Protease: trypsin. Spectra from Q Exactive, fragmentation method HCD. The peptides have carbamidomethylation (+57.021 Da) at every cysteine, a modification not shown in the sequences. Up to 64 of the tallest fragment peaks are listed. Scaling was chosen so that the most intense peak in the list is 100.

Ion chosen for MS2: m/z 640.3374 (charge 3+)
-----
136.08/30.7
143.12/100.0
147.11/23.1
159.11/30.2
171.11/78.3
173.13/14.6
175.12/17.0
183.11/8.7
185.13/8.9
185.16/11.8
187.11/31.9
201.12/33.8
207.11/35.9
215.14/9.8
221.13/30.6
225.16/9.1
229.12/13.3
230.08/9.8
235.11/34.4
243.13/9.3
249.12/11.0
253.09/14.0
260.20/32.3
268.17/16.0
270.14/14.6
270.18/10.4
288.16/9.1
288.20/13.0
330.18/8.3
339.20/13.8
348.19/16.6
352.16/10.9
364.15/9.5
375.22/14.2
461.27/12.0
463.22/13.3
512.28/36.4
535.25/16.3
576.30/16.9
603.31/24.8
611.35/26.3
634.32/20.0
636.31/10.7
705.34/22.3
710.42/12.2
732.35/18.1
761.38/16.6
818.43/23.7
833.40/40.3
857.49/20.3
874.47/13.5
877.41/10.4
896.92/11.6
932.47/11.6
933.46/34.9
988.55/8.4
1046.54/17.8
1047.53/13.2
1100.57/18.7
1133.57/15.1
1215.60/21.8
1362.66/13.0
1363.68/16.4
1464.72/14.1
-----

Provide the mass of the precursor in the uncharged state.
The calculation (m/z − 1.00728) × 3 returns 1917.990 Da.

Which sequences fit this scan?
AVVSVTFDNEFVVHDIK
Probability correct: 0.99
Other candidates: none

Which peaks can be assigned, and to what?
a2 143.12, y1 147.11, b2 171.11, y2 260.20, internal SVT-H2O 270.14, b3 270.18, internal SVT 288.16, b4-H2O 339.20, internal VHD 352.16, internal TFD 364.15, y3 375.22, internal VTFD 463.22, y4 512.28, y5 611.35, y6 710.42, y7 857.49, y9 1100.57, y10 1215.60, y11 1362.66, y11 isotope 1363.68